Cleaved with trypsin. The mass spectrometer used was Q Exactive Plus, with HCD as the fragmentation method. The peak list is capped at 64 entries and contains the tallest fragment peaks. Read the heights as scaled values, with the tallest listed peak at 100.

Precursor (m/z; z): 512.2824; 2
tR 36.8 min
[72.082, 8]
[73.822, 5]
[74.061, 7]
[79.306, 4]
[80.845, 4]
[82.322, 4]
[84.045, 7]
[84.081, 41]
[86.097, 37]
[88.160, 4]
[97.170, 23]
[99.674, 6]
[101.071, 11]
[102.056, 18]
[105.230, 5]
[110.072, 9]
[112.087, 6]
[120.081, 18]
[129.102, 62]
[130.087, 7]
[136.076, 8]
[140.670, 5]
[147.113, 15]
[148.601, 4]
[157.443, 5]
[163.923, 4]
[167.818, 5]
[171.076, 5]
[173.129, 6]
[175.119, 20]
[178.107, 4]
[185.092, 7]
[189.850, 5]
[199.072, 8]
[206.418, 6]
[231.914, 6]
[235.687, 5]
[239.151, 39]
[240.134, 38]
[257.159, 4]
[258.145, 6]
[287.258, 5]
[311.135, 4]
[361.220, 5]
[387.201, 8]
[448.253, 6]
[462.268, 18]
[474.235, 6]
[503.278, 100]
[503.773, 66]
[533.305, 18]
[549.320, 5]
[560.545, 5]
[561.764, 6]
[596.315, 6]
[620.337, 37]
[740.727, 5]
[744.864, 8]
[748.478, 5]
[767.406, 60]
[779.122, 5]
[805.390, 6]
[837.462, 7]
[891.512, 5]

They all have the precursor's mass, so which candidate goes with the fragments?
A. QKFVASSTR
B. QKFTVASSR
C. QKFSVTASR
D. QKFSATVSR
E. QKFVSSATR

D

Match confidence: almost certain
Interpreted peaks:
m/z 72.082: V immonium
m/z 74.061: T immonium
m/z 84.045: Q-NH3 immonium
m/z 84.081: K-NH3 immonium
m/z 101.071: a1
m/z 112.087: R-NH3 immonium
m/z 120.081: F immonium
m/z 175.119: y1
m/z 239.151: b2-H2O
m/z 240.134: b2-NH3
m/z 257.159: b2
m/z 361.220: y3
m/z 387.201: b3-NH3
m/z 448.253: y8²⁺
m/z 462.268: y4
m/z 474.235: b4-NH3
m/z 503.278: precursor-H2O²⁺
m/z 503.773: precursor-NH3²⁺
m/z 533.305: y5
m/z 620.337: y6
m/z 767.406: y7